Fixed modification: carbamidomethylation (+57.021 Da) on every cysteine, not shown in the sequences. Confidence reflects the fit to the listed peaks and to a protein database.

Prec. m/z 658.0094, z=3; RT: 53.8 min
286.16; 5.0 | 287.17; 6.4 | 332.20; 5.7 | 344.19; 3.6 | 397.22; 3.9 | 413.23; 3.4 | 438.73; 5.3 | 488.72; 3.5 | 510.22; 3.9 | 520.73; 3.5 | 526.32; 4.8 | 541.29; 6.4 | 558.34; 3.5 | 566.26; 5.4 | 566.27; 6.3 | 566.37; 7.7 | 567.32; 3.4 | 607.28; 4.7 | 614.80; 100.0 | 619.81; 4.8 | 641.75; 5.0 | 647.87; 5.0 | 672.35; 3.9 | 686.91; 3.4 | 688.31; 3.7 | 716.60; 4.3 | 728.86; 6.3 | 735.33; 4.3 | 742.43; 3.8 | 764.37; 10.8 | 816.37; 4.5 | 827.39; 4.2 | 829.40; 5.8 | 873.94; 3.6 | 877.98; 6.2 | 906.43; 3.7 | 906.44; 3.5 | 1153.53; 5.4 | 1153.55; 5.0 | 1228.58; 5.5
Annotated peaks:
y5 541.29
y8 +MAY 906.43
y10^2+ +PQ 566.27
y11 +P 1228.58
y11^2+ 614.80
y13^2+ +DL 728.86
y14^2+ +A 764.37
b3 +AFL 332.20
internal PPQMAY 688.31
Rank 1: AFLIADLPPQMAYSAAHR [90%]
Precursor mass error: +1.4 ppm
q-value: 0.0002
Protein: PCI domain-containing protein (NEF87_003698, A0ABY6HV68)
Organism: Candidatus Lokiarchaeum
Observed mass: 1971.006 Da
Residues whose order the peaks leave open: A1-L3, D6-L7, P9-Q10, M11-Y13, S14-R18

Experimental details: Source organism: Candidatus Lokiarchaeum ossiferum. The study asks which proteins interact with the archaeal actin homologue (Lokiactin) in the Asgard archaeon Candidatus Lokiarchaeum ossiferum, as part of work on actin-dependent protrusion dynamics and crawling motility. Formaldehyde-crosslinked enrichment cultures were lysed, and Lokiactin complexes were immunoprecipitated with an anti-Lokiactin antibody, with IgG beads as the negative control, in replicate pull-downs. Sample conditions: material: formaldehyde-crosslinked cell lysate; treatment: anti-Lokiactin antibody pull-down; extract: immunoprecipitation, on-bead digest. The enzyme used for digestion was trypsin. The experiment used timsTOF HT as its mass spectrometer.